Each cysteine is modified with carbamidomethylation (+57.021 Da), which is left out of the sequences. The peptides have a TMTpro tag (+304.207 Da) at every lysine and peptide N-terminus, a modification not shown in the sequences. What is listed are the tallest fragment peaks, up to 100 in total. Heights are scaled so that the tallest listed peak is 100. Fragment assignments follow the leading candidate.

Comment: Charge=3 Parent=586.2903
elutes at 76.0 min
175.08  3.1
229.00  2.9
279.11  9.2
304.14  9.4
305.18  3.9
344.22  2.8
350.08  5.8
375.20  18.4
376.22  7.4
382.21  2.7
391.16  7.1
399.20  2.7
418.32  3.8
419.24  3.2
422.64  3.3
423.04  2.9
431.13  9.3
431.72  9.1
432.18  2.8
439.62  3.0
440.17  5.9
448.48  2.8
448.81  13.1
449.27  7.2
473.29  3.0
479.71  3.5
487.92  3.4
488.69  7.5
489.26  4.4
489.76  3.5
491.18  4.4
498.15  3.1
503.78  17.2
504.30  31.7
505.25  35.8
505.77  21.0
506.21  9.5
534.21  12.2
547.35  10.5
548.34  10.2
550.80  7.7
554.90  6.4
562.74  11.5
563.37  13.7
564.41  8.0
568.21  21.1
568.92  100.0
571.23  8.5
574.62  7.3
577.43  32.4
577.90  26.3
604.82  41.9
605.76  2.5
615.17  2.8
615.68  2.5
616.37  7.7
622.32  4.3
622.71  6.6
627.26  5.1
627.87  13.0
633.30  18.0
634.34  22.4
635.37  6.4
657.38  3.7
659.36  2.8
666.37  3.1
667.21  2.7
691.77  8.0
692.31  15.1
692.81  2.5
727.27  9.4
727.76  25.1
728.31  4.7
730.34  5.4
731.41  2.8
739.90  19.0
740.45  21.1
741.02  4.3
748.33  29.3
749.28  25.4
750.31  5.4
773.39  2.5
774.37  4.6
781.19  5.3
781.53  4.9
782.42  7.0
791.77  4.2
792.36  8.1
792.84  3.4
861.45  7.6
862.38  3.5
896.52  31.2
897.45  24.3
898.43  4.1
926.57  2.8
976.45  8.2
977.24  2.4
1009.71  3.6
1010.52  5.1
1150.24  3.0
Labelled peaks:
ion	m/z
y(1)	175.08
y(2)	304.14
y(3)	375.20
b(1)	418.32
y(7) 2+	431.13
b(5) 2+	448.81
y(8) 2+	488.69
y(4)	504.30
b(6) 2+	505.25
b(2)	547.35
b(7) 2+ or y(9) 2+	562.74
y(5)	633.30
b(3)	634.34
b(3) isotope	635.37
b(9) 2+	692.31
b(10) 2+	727.76
y(6)	748.33
b(4)	781.53
b(11) 2+	792.36
y(7)	861.45
y(7) isotope	862.38
b(5)	896.52
y(8)	976.45
b(6)	1009.71
Sequences that fit: {"LESFDLDEEAER": "very high"}
Modifications: only the fixed ones
Theoretical neutral mass: 1755.8488 Da
Error: +0.2 ppm
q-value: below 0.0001
Residues whose order the peaks leave open: none

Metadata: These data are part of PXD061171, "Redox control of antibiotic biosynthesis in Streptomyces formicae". The sample under study is from Streptomyces formicae. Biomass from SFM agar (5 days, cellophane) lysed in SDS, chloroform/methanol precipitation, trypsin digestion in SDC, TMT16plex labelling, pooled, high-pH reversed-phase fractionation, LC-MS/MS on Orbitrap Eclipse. Sample conditions: material: whole-cell biomass; medium: SFM agar; time: 5 days growth. The proteins underwent trypsin digestion. Mass spectrometer Orbitrap Eclipse, fragmentation CID. Fragment tolerance: 0.5 m/z.